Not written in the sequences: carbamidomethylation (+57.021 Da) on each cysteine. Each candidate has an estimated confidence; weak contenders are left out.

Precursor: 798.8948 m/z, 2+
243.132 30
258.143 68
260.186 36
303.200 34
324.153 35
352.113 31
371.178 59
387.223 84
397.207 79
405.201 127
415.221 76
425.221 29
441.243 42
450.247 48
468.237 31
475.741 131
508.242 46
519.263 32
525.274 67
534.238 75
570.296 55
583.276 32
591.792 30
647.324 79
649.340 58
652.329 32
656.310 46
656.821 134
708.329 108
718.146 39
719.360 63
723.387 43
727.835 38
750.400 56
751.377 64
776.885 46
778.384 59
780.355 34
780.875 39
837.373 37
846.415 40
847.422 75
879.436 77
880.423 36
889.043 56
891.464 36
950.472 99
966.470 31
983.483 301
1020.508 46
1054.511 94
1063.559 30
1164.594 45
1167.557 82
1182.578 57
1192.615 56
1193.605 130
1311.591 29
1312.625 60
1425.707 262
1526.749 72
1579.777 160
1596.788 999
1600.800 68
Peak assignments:
405.201,y3 +EEK
534.238,y4 +E
647.324,y5 +L
846.415,y7 +QA
983.483,y8 +H
1054.511,y9 +A
1182.578,y10 +Q
591.792,y10++
656.310,y11++ +E
415.221,b4
751.377,b7 +QAH
879.436,b8 +Q
950.472,b9 +A
475.741,b9++
1063.559,b10 +L
1192.615,b11 +E
258.143,y2-H2O
966.470,y8-NH3
583.276,y10-NH3++
397.207,b4-H2O
525.274,b5-H2O
652.329,b12-H2O++
387.223,a4
1596.788,precursor
450.247,internal HQAL
Proposed sequence: ATLEQAHQALEEEK
Confidence: very strong, 99%
Elemental formula: C67H109N19O26 | Explained intensity: 54% | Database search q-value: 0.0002 | Taxon: Homo sapiens

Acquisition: Derived from Homo sapiens. For digestion, trypsin was used. The mass spectrometer was timsTOF Pro. Fragments with a clear isotope pattern were recalculated as singly charged ions.